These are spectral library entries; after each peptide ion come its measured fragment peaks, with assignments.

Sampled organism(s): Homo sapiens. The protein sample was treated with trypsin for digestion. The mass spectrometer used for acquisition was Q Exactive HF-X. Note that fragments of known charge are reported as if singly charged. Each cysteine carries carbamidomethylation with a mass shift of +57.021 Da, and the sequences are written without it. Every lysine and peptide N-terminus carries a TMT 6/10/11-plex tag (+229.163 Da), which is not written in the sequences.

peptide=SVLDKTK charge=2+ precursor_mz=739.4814
110.07 16
155.13 29
156.12 31
158.13 17
158.14 27
173.15 32
175.12 12
175.16 14
176.16 21
186.15 18
188.16 20
230.17 316 whole tag
289.21 18 a1
317.20 70 b1
376.28 81 y1
388.28 28 a2
416.27 51 b2
477.32 36 y2
529.36 26 b3
644.38 105 b4
677.46 28
679.47 13
680.47 15
834.58 225 y3
949.61 36 y4
1001.64 29 b5
1062.70 47 y5
1091.67 10
1102.69 19 b6
1120.70 37
1161.77 37 y6
1248.80 51
1302.81 32
1305.82 37
1319.83 171
1322.84 330
1433.94 17
1459.95 46
1477.96 999 p
Match confidence: confident

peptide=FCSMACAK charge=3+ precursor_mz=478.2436
102.06 48
104.05 113 M immonium
110.07 106
112.09 87
115.09 45
116.02 39
116.07 35
120.08 123 F immonium
133.04 206 C(cam) immonium
136.08 51
158.09 94
171.15 30
173.15 69
175.12 310
175.16 28
176.16 52
186.15 39
188.16 47
204.08 31
214.75 56
215.11 44
230.17 823 whole tag
232.14 42
246.16 48
248.18 86
255.15 58
258.15 28
266.66 31
272.17 26
280.22 26
313.24 36
321.20 24
330.27 42
348.75 35
362.21 45
362.75 28
367.23 33
376.28 432 y1
377.24 86 b1
386.26 32
390.20 74
394.27 29
407.28 52
416.27 44
416.33 45
434.30 130
446.26 49
447.31 259 y2
458.31 39
460.32 56
471.35 26
473.29 38
487.31 135
503.24 37
509.28 30 a2
534.35 24
537.27 135 b2
574.28 98
586.38 29
596.31 107 a3
600.39 62
606.29 70 b3-H2O
607.34 121 y3
618.31 157
621.35 46
625.31 37
658.44 27
661.45 29
669.42 39
673.35 30
678.38 57 y4
685.50 30
727.35 64 a4
755.34 85 b4
798.46 25
815.57 204
820.57 30
929.63 49
967.64 25
975.57 270
1000.66 40
1043.68 51
1060.66 170
1088.66 162
1101.71 25
1105.61 28
1118.62 100
1122.64 61
1124.64 59
1129.71 58
1173.75 29
1201.74 35
1203.71 82
1246.60 218
1257.72 52
1260.73 51
1274.75 299
1276.75 594
1432.87 999
1552.91 60
Match confidence: confident

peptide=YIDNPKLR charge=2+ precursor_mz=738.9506
101.07 18
110.07 31
112.09 18 R-NH3 immonium
136.08 32 Y immonium
138.06 14
155.13 44
156.12 38
157.13 12
158.09 16 y1-NH3
158.13 24
158.14 30
173.15 50
175.12 197 y1
175.16 25
176.16 38
186.15 35
188.16 40
229.17 13
230.17 567 whole tag
248.18 32
288.20 16 y2
313.24 11
365.24 95 a1
376.28 32
377.24 16
386.26 12
393.23 182 b1
409.23 43
455.32 11
473.33 16
478.32 21 a2
494.33 10
506.32 48 b2
508.32 15
513.36 12
523.35 12
540.30 11
549.36 11
569.36 23 int. NPK
572.35 12
586.42 14
621.35 247 b3
682.45 15 int. NPKL
682.48 20
699.43 15
701.44 13
702.44 14
707.44 11
725.49 49 y4-NH3
729.95 16 p-H2O²⁺
735.39 67 b4
742.52 91 y4
796.53 22
839.53 107 y5-NH3
856.56 426 y5
954.56 21 y6-NH3
971.59 61 y6
1034.58 12
1067.64 17 y7-NH3
1084.67 80 y7
1145.66 21
1147.67 20
1161.71 19 a6
1189.70 64 b6
1247.73 63
1261.74 33
1274.79 17 a7
1301.74 56
1302.79 29 b7
1304.75 108
1318.76 179
1320.79 77
1321.77 402
1416.86 83
1434.88 26
1459.87 225
1476.90 999 p
1476.99 143
2058.11 11
2061.12 10
Match confidence: confident